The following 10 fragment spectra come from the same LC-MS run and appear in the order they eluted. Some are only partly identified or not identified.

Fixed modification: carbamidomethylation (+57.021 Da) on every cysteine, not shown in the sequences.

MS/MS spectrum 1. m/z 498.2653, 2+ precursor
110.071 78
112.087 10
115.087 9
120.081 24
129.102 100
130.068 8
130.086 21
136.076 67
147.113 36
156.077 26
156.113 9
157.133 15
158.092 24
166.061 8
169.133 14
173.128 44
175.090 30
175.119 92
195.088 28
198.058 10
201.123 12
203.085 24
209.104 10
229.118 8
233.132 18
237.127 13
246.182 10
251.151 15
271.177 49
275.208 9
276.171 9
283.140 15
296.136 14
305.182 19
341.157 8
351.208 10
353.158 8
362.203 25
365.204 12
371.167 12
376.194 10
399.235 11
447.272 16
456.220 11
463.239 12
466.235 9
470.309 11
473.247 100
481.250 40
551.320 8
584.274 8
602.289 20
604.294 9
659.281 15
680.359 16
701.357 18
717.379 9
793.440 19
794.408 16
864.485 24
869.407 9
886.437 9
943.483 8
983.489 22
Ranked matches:
- MAIEEFKK: 95%
Cleavages seen: 6 of 7; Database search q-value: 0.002; Precursor neutral mass: 994.516 Da; Stretches of unproven order: E5-F6
Explained peaks: 129.10 (y1-H2O); 147.11 (y1); 175.09 (a2); 864.49 (y7); 120.08 (imm. F); 203.09 (b2); 130.09 (y1-NH3); 793.44 (y6); 680.36 (y5); 275.21 (y2); 551.32 (y4)
Another precursor seems to contribute: M(+15.99)IIHPGQVEPSNR, 3+, precursor 498.59. Ions: 175.12 (y1); 376.19 (y3); 473.25 (y4); 602.29 (y5); 701.36 (y6); 886.44 (y8); 983.49 (y9)

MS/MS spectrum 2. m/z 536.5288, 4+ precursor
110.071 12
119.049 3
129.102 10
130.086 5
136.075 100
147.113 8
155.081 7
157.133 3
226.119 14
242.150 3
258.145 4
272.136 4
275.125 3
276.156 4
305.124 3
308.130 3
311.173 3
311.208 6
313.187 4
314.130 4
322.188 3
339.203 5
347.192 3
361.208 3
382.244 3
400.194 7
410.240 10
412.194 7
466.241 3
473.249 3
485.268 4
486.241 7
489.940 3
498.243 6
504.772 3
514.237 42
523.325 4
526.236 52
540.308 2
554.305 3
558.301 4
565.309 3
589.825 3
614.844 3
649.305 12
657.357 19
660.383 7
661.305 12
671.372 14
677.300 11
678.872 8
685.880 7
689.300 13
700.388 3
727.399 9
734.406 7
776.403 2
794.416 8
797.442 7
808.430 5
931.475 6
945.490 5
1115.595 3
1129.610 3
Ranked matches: unidentified
Precursor neutral mass: 2142.086 Da

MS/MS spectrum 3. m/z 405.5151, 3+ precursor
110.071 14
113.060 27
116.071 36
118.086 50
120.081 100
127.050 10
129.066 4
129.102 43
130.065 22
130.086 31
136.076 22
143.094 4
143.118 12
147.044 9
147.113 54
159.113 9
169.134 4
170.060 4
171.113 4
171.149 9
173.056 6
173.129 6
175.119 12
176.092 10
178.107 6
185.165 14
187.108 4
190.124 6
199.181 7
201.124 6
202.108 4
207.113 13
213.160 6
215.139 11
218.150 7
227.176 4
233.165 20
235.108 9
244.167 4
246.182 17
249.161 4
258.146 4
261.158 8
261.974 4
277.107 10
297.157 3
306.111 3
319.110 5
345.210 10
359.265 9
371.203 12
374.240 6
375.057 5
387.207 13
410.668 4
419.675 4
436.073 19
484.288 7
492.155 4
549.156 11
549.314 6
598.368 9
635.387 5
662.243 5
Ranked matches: unidentified
Precursor neutral mass: 1213.523 Da

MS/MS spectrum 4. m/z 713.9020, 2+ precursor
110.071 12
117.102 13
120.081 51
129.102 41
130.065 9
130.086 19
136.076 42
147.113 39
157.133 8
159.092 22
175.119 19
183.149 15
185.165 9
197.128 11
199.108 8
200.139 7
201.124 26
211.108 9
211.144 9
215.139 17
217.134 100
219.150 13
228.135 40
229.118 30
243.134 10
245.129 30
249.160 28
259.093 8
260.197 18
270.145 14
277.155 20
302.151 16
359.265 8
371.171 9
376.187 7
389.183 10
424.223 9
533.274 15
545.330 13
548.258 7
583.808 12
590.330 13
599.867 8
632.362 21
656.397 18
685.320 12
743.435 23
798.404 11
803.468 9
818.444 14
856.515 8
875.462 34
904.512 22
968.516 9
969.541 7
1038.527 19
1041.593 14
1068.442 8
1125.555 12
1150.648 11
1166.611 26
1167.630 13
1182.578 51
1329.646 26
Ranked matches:
- YIFVTGGVVSSLGK: 75%
- none of these: 25%
Precursor neutral mass: 1425.789 Da
Explained peaks: 120.08 (imm. F); 136.08 (imm. Y); 129.10 (y1-H2O); 147.11 (y1); 249.16 (a2); 904.51 (y10); 277.16 (b2); 130.09 (y1-NH3); 1150.65 (y12); 803.47 (y9); 424.22 (b3)
Another precursor seems to contribute: VQVEFVSANPTGLLHMGNAR, 3+, precursor 714.04. Ions: 175.12 (y1); 228.14 (b2); 548.26 (y5); 685.32 (y6); 798.40 (y7); 968.52 (y9); 1166.61 (y11)

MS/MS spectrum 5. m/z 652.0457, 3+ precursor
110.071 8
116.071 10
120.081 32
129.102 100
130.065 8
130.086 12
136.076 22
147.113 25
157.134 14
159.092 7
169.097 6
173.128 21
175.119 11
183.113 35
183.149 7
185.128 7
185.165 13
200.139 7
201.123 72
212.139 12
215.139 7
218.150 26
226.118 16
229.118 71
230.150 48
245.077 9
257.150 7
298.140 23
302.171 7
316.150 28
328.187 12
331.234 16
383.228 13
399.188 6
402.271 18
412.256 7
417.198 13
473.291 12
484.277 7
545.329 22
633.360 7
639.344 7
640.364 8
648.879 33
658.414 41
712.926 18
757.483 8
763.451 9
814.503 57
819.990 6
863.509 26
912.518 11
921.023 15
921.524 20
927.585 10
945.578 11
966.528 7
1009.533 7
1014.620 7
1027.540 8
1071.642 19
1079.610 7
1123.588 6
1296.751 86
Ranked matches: no reliable match
Precursor neutral mass: 1953.115 Da

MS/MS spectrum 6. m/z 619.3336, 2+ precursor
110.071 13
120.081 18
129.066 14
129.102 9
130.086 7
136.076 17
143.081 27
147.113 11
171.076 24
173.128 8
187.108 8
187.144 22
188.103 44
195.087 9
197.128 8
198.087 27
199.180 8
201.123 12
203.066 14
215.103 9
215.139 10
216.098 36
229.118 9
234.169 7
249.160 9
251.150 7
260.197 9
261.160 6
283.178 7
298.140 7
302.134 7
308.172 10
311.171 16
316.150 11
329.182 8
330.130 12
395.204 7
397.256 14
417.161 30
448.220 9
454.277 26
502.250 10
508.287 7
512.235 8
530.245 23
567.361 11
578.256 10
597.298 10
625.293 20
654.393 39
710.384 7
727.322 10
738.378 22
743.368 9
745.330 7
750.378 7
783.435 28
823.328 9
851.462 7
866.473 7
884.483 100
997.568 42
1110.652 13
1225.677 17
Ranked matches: not identified
Precursor neutral mass: 1236.653 Da
Some peaks fit a peptide that may have been co-isolated: NTISDVDLITESLGHIK, 3+, precursor 619.00. Ions: 147.11 (y1); 216.10 (b2); 260.20 (y2); 329.18 (b3); 397.26 (y3); 454.28 (y4); 567.36 (y5); 654.39 (y6); 783.44 (y7); 884.48 (y8); 997.57 (y9); 1110.65 (y10); 1225.68 (y11)

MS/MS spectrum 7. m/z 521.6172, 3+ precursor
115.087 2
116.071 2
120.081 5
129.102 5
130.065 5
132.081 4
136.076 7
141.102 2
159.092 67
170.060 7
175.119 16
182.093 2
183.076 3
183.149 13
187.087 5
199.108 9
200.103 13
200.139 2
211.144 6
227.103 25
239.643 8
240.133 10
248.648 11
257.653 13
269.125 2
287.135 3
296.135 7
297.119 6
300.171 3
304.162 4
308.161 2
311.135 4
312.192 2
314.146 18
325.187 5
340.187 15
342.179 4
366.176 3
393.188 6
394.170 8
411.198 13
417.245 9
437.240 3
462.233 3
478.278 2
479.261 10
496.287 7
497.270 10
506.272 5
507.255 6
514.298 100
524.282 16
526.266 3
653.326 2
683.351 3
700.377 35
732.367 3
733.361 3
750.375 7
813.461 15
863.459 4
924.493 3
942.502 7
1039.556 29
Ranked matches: unknown
Precursor neutral mass: 1561.830 Da

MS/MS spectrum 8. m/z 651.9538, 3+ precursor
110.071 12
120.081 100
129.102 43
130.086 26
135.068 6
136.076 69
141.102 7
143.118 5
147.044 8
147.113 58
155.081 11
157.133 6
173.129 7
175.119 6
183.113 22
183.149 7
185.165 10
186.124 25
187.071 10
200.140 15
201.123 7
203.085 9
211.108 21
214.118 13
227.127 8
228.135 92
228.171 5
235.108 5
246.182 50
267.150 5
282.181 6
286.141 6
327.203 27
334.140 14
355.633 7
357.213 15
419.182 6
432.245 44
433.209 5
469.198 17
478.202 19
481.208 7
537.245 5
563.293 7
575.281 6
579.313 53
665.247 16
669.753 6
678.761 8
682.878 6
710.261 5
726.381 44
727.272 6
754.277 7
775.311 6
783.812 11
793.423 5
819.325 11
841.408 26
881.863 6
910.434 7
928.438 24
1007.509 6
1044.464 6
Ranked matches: unassigned
Precursor neutral mass: 1952.840 Da

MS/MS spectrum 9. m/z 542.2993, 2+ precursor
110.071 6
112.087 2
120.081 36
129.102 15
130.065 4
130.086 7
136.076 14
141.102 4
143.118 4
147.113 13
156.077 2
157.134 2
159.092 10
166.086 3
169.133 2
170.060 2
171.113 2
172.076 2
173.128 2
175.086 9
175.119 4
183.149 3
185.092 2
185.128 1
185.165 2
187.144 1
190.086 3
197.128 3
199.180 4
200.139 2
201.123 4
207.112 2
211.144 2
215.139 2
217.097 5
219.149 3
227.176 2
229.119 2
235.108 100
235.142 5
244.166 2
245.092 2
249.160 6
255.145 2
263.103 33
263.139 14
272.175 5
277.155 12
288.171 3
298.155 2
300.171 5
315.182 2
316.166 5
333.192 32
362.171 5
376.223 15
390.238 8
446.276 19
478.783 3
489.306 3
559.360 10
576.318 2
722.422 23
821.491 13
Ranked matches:
- DFVYILWK: 95%
Cleavages seen: 6 of 7; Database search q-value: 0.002; Precursor neutral mass: 1082.584 Da; Stretches of unproven order: D1-F2
Explained peaks: 235.11 (a2); 120.08 (imm. F); 263.10 (b2); 333.19 (y2); 722.42 (y5); 446.28 (y3); 129.10 (y1-H2O); 376.22 (int VYI); 263.14 (int VY); 136.08 (imm. Y); 147.11 (y1); 821.49 (y6); 277.16 (int YI); 559.36 (y4); 159.09 (imm. W); 390.24 (int YIL); 130.09 (y1-NH3); 249.16 (int YI-CO); 316.17 (y2-NH3); 300.17 (int LW); 362.17 (b3); 272.18 (int LW-CO); 235.14 (int VY-CO); 199.18 (int IL-CO); 489.31 (int VYIL); 245.09 (b2-H2O); 227.18 (int IL); 576.32 (int YILW); 315.18 (y2-H2O)

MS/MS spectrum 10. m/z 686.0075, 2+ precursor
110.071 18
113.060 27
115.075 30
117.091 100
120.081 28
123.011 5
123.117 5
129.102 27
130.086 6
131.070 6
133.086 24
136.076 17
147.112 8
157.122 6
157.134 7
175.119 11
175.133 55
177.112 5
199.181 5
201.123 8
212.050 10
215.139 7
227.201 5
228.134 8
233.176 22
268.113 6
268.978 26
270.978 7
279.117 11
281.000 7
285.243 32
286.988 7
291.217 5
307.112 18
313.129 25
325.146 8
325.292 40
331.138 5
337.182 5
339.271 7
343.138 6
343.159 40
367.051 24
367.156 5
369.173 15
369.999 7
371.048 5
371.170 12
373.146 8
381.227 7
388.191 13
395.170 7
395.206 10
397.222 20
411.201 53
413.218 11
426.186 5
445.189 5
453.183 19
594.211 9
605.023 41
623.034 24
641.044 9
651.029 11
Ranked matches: no reliable match
Precursor neutral mass: 1370.000 Da

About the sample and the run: Digestion protease: trypsin. The peptide ions were fragmented by HCD; the mass spectrometer was Orbitrap Exploris 480.